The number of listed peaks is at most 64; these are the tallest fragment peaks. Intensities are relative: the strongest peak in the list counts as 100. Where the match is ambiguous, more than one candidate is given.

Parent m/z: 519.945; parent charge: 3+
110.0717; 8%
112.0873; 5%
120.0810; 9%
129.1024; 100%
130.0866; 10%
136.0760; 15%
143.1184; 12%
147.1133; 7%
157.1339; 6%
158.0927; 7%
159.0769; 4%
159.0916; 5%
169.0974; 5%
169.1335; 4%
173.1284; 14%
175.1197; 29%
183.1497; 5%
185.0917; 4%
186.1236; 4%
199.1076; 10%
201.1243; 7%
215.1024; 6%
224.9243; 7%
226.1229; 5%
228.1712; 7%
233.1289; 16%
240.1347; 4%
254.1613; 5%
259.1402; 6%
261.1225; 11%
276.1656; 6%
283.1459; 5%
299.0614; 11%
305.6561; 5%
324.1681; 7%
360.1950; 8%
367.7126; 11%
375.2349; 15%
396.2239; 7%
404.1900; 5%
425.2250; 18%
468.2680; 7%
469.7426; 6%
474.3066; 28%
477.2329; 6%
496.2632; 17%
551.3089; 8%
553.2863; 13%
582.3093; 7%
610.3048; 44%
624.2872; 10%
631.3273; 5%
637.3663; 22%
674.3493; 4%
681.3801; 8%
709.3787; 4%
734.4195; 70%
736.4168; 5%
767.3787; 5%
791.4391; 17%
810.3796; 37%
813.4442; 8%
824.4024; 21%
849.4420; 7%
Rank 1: (cam)-RPNANVDPYVVTR (confidence 0.65)
Measured neutral mass: 1556.813 Da
Ions assigned:
110.0717; 8% "unknown"
112.0873; 5% "immonium R-NH3"
120.0810; 9% "unknown"
129.1024; 100% "unknown"
130.0866; 10% "unknown"
136.0760; 15% "immonium Y"
143.1184; 12% "unknown"
147.1133; 7% "unknown"
157.1339; 6% "unknown"
158.0927; 7% "y1-NH3"
159.0769; 4% "unknown"
159.0916; 5% "unknown"
169.0974; 5% "unknown"
169.1335; 4% "unknown"
173.1284; 14% "int. VT-CO"
175.1197; 29% "y1"
183.1497; 5% "unknown"
185.0917; 4% "unknown"
186.1236; 4% "unknown"
199.1076; 10% "unknown"
201.1243; 7% "int. VT"
215.1024; 6% "int. VD"
224.9243; 7% "unknown"
226.1229; 5% "unknown"
228.1712; 7% "unknown"
233.1289; 16% "int. PY-CO"
240.1347; 4% "unknown"
254.1613; 5% "unknown"
259.1402; 6% "y2-NH3"
261.1225; 11% "int. PY"
276.1656; 6% "y2"
283.1459; 5% "unknown"
299.0614; 11% "unknown"
305.6561; 5% "b5^2"
324.1681; 7% "unknown"
360.1950; 8% "unknown"
367.7126; 11% "y6^2"
375.2349; 15% "y3"
396.2239; 7% "unknown"
404.1900; 5% "b7-NH3^2"
425.2250; 18% "b3"
468.2680; 7% "a4"
469.7426; 6% "unknown"
474.3066; 28% "y4"
477.2329; 6% "unknown"
496.2632; 17% "b4"
551.3089; 8% "unknown"
553.2863; 13% "unknown"
582.3093; 7% "a5"
610.3048; 44% "b5"
624.2872; 10% "unknown"
631.3273; 5% "unknown"
637.3663; 22% "y5"
674.3493; 4% "unknown"
681.3801; 8% "a6"
709.3787; 4% "b6"
734.4195; 70% "y6"
736.4168; 5% "unknown"
767.3787; 5% "unknown"
791.4391; 17% "unknown"
810.3796; 37% "unknown"
813.4442; 8% "unknown"
824.4024; 21% "b7"
849.4420; 7% "y7"

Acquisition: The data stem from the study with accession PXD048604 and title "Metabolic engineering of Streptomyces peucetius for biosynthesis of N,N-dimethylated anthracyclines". Origin (species): Streptomyces peucetius subsp. caesius. The industrial Streptomyces peucetius strain G001 was engineered with aclarubicin and rhodomycin pathway genes and a dnrS deletion to produce N,N-dimethylated anthracyclines. Label-free quantitative proteomics of the engineered strain MAG304, grown in E1 medium and harvested after 2, 3 or 4 days, was used to check whether the P450 DoxA is abundant enough. The proteins had been digested by trypsin. Fragmentation was carried out by HCD, with Q Exactive HF as the instrument.